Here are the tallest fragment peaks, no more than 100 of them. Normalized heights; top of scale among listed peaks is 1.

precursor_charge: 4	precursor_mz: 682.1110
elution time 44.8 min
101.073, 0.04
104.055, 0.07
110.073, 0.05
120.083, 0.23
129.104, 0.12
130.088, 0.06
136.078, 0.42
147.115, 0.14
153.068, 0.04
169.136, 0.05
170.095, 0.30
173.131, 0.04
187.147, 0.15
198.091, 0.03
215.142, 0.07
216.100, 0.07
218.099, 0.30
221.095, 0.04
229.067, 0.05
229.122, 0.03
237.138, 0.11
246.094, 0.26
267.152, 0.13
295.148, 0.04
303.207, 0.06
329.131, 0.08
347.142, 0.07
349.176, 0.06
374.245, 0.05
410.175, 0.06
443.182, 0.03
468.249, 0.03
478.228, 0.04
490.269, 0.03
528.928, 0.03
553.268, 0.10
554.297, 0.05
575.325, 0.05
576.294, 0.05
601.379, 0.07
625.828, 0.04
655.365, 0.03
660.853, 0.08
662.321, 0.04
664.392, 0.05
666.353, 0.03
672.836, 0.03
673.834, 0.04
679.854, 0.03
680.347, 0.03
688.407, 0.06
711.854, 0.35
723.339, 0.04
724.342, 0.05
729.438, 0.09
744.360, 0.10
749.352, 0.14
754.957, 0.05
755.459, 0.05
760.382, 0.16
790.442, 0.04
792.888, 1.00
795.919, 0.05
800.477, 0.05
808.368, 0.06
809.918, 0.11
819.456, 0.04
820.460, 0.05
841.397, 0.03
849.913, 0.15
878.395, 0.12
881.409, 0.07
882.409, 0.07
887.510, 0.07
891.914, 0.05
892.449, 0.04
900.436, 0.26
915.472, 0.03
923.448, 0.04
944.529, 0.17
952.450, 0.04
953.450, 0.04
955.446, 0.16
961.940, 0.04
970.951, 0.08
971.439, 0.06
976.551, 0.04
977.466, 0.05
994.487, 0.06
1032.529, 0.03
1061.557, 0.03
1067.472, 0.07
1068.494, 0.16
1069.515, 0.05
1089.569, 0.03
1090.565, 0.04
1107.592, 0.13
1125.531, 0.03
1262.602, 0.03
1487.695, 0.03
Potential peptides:
#1 VHM(ox)TYIGHPVVGDPVYGSAQNLAGVK (0.99)
Monoisotopic mass: 2724.3694 Da
Mass error: +16.7 ppm
Intensity explained: 32%
Bonds covered: 15 of 25
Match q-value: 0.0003
Observed mass: 2724.415 Da
Assignments: 101.073 = imm(Q), 104.055 = imm(M), 110.073 = imm(H), 129.104 = y1-H2O, 130.088 = y1-NH3, 136.078 = imm(Y), 147.115 = y1, 198.091 = internal-GSA-H2O, 216.100 = internal-GSA, 237.138 = b2, 303.207 = y3, 374.245 = y4, 468.249 = internal-PVVGD, 478.228 = b8 2+, 554.297 = y11 2+, 576.294 = b10 2+, 601.379 = y6, 625.828 = b11 2+, 711.854 = b13 2+, 729.438 = y7, 760.382 = b14 2+, 800.477 = y8, 809.918 = b15 2+, 887.510 = y9, 944.529 = y10, 955.446 = b8, 1089.569 = y11-H2O, 1090.565 = y11-NH3, 1107.592 = y11
Probable co-eluting peptide: NMTNPPQHMAEQLGFSDK, 3+, precursor 682.32. Ions: 246.094 = b2, 347.142 = b3, 349.176 = y3, 553.268 = y5, 666.353 = y6, 1262.602 = y11

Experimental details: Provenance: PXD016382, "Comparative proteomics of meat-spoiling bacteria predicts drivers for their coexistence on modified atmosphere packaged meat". enzyme=trypsin. MS instrument: Q Exactive HF-X | fragmentation: HCD.